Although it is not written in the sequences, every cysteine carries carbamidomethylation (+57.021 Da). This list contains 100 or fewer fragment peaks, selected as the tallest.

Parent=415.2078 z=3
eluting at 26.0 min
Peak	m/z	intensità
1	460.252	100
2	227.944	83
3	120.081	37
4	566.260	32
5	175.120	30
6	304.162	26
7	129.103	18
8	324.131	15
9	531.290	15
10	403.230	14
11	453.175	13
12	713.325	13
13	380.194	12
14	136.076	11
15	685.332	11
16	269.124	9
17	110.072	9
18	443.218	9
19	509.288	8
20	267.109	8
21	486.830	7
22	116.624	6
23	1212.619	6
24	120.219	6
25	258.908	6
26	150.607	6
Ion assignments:
ion	m/z
immonium H	110.072
immonium F	120.081
y1	175.120
int(EH)	267.109
y2	304.162
int(HAD)	324.131
b3	380.194
y3	403.230
int(EHAD)	453.175
y4	460.252
y5	531.290
b5	566.260
a6	685.332
b6	713.325
Best hit: IEHADFAGVER
Estimated probability: 99%
Modified residues: none
Molecular formula: C54H82N16O18
Theoretical neutral mass: 1242.5993 Da
Bond coverage: 7 of 10
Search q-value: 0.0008
Observed mass: 1242.602 Da
Order not shown by the fragments: I1-H3, A4-D5

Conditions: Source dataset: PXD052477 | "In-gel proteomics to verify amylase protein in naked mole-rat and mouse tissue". Species in the dataset: Mus musculus and Heterocephalus glaber. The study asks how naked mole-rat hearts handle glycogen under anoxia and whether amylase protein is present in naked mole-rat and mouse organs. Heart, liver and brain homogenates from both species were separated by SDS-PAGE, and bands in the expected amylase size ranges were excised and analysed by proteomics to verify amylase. The sample: extract: in-gel tryptic digest. The proteins had been digested by trypsin. Instrument used: Orbitrap Exploris 480. Fragmentation used: HCD.